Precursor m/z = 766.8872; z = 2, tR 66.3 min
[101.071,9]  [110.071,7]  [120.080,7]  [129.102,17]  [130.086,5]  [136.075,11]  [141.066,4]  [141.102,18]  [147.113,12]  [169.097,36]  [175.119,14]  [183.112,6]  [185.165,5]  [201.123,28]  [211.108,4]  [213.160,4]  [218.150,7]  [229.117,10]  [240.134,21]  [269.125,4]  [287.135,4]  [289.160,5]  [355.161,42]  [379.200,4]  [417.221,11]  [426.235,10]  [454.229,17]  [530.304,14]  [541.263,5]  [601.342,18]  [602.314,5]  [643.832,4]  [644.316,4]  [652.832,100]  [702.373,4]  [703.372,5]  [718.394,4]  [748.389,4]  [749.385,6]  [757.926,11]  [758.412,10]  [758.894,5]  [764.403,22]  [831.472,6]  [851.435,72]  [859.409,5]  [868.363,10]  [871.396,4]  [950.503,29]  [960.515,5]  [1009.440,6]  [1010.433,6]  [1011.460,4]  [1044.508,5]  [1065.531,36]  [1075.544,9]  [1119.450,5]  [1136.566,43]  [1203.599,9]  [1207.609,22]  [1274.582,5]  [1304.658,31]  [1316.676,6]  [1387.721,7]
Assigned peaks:
ion	m/z
y1 +R	175.119
y2 +N	289.160
y3 +Q	417.221
y4 +L	530.304
y5 +A	601.342
y6 +Y	764.403
y7 +S	851.435
y8 +V	950.503
y9 +D	1065.531
y10 +A	1136.566
y11 +A	1207.609
y12 +P	1304.658
y12++	652.832
y13++ +V	702.373
b2 +EV	229.117
y12-H2O++	643.832
y12-NH3++	644.316
b2-H2O	211.108
b4-H2O	379.200
a2	201.123
int(PA-CO)	141.102
int(PA)	169.097
int(PAA)	240.134
int(PAAD)	355.161
int(PAADV)	454.229
int(PAADVS)	541.263
immonium Q	101.071
immonium Y	136.075
Top hit: EVPAADVSYALQNR
Confidence: 99%
Not ruled out: none in contention
Mods: none
Elemental formula: C66H105N19O23
Calculated monoisotopic mass: 1531.7631 Da
Precursor mass error: -2.1 ppm
Explained intensity: 73%
Bond coverage: 13 of 13
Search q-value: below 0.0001
Order not shown by the fragments: none
Further peaks fit a co-eluting peptide: YRADVLIEDQLAK/2 at m/z 767.41, with y1 147.113, y2 218.150, b7 831.472, b8 960.515, b9 1075.544, b10 1203.599, b11 1316.676, b12 1387.721

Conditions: Protein digestion was performed with trypsin. Instrument: Orbitrap Exploris 480 (fragmentation by HCD).